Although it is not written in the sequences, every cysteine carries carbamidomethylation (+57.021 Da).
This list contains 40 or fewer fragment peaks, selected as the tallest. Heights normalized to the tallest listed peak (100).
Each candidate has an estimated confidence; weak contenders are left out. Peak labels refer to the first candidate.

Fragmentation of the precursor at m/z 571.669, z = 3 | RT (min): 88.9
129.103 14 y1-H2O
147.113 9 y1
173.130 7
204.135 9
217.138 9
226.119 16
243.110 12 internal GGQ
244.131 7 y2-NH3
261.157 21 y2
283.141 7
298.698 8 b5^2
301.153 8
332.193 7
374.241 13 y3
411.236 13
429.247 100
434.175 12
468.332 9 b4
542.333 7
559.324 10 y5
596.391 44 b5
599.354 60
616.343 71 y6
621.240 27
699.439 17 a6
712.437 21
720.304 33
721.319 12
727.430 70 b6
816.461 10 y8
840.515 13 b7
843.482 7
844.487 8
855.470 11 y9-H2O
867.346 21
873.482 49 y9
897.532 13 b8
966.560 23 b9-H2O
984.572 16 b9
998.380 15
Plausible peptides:
1. IRVVQMLGSLGGQINK, probability 0.99
Modifications: none | Elemental formula: C74H133N23O21S | Backbone bonds with an ion: 11 of 15 | Protein's organism: Homo sapiens

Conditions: Sample organism: Homo sapiens. Recorded for this sample: treatment: SP1 motif DNA; method: label-free; reduction/alkylation: TCEP and MMTS. Digestion of the proteins employed trypsin. For these spectra the fragmentation method was HCD.